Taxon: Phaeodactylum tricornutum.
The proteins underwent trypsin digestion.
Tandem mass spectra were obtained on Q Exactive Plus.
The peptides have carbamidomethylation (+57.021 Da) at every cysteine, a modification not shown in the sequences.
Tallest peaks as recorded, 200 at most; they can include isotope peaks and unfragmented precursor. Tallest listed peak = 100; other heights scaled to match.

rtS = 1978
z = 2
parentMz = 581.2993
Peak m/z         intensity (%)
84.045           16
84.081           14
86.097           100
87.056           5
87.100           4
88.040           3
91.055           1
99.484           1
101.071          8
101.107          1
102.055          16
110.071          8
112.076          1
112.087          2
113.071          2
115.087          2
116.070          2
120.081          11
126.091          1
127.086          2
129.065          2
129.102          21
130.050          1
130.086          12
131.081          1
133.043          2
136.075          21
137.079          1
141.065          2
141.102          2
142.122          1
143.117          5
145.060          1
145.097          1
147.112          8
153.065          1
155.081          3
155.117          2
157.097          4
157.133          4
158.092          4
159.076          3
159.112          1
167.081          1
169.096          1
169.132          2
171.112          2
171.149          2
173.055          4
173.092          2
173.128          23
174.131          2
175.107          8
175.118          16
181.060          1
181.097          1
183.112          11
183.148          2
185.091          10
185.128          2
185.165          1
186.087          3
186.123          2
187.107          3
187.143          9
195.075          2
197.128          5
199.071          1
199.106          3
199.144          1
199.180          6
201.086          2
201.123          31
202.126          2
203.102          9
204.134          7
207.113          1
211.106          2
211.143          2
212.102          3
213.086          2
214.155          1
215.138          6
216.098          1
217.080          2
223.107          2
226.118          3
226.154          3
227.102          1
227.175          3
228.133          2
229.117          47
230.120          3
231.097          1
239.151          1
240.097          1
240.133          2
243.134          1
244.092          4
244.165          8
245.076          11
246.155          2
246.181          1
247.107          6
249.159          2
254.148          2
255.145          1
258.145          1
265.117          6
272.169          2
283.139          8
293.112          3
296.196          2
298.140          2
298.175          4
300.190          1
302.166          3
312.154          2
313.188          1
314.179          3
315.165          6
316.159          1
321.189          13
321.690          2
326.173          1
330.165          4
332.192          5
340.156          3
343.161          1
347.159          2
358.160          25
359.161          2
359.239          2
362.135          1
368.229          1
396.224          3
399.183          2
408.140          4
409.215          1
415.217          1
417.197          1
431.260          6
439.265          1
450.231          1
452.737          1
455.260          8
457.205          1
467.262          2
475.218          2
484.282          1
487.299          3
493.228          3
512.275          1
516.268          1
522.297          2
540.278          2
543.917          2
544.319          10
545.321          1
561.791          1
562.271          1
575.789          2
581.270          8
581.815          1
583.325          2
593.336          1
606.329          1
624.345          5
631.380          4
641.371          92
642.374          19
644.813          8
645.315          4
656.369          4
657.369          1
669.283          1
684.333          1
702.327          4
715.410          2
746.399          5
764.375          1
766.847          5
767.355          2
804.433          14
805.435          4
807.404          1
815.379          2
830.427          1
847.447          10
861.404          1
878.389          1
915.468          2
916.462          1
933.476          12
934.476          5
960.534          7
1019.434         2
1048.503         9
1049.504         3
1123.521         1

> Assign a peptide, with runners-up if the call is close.
- LDEYPGQLAR (99%)

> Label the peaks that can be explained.
y1+ = 175.118, y2+ = 246.155, y3+ = 359.239, y4+ = 487.299, y5+ = 544.319, y6+ = 641.371, y6++ = 321.189, y7+ = 804.433, y8+ = 933.476, y9+ = 1048.503, b2+ = 229.117, b3+ = 358.160, y1-NH3+ = 158.092, y6-NH3+ = 624.345, y8-H2O+ = 915.468, b2-H2O+ = 211.106, a2+ = 201.123, a3+ = 330.165, internal PG-CO = 127.086, internal PG = 155.081, internal LA-CO = 157.133, internal LA = 185.128, internal GQ = 186.087, internal DE-CO = 217.080, internal DE = 245.076, internal EY-CO = 265.117, internal PGQ = 283.139, internal EY = 293.112, internal QLA = 313.188, internal PGQL = 396.224, internal DEY = 408.140, internal PGQLA = 467.262, imm(E-H2O) = 84.045, imm(L/I) = 86.097, imm(D) = 88.040, imm(Q) = 101.071, imm(E) = 102.055, imm(R-NH3) = 112.087, imm(Y) = 136.075, imm(L/I) 13C = 87.100, imm(Y) 13C = 137.079, a2+ 13C = 202.126, b2+ 13C = 230.120, y6++ 13C = 321.690, b3+ 13C = 359.161, y5+ 13C = 545.321, y6+ 13C = 642.374, y7+ 13C = 805.435, y8+ 13C = 934.476, y9+ 13C = 1049.504